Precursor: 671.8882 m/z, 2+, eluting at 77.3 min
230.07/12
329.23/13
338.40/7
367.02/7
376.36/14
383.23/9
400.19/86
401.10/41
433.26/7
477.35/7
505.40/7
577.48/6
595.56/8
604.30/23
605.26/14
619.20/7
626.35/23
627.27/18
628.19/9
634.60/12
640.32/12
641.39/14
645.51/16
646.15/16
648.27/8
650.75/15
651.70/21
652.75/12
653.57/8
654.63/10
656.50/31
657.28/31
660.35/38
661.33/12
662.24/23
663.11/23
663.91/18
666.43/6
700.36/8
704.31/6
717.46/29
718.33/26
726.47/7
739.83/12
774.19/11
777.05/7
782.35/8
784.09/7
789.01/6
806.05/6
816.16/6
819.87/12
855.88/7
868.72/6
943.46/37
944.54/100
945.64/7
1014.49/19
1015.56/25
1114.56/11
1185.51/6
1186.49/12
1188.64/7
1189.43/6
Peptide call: (tmt)-VFQLPEPGAR
Confidence: fairly confident, 90%
Monoisotopic mass: 1341.7608 Da
Matched intensity: 24%
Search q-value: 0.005
Species: Mus musculus
Measured neutral mass: 1341.762 Da
Labelled peaks: 329.23 b1+ | 383.23 y4-NH3+ | 400.19 y4+ | 604.30 b3+ | 626.35 y6+ | 700.36 b4-NH3+ | 717.46 b4+ | 943.46 b6+ | 1014.49 y9+

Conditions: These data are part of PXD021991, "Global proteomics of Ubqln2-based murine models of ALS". Species in the dataset: Homo sapiens and Mus musculus. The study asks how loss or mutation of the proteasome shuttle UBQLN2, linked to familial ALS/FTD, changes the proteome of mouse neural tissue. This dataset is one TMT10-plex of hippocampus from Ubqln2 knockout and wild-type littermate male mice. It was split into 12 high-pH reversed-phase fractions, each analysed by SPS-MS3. Sample details: material: hippocampus; tmt channels: Ubqln2 knockout and wild type littermates mixed; method: TMT10-plex SPS-MS3, Orbitrap Fusion; fraction: 1. enzyme=trypsin. The peptide ions were fragmented by CID. The fragment scans are low resolution (about ±0.5 m/z).